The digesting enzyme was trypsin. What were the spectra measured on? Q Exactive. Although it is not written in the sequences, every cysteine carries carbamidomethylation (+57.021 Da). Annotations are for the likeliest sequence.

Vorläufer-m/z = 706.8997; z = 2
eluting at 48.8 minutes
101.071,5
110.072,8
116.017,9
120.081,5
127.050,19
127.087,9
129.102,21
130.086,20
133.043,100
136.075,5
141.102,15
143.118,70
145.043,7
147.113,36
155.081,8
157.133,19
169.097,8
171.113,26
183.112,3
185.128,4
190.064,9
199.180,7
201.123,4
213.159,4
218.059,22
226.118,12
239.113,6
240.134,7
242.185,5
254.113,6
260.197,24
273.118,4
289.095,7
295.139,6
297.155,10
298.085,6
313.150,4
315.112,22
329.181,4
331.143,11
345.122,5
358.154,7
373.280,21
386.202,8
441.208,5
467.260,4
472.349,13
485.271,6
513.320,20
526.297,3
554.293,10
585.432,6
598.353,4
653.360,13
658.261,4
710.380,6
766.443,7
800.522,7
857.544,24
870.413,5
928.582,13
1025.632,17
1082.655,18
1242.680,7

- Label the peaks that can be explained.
  147.11 y(1) +K, 260.20 y(2) +L, 373.28 y(3) +L, 472.35 y(4) +V, 585.43 y(5) +L, 800.52 y(7) +SQ, 857.54 y(8) +G, 928.58 y(9) +A, 1025.63 y(10) +P, 513.32 y(10)^2+, 1082.66 y(11) +G, 1242.68 y(12) +C, 171.11 b(2) +AV, 331.14 b(3) +C, 129.10 y(1)-H2O, 130.09 y(1)-NH3, 242.19 y(2)-H2O, 143.12 a(2), 127.09 GP-CO internal, 141.10 PA-CO internal, 155.08 GP internal, 169.10 PA internal, 190.06 CG-CO internal, 213.16 LV internal, 218.06 CG internal, 226.12 GPA internal, 273.12 GSQ internal, 313.15 PAGS internal, 315.11 CGP internal, 329.18 SQL internal, 386.20 GSQL internal, 441.21 PAGSQ internal, 554.29 PAGSQL internal, 101.07 immonium Q, 133.04 immonium C(cam)

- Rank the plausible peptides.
  AVCGPAGSQLVLLK
Estimated confidence: 99%
Runners-up: none found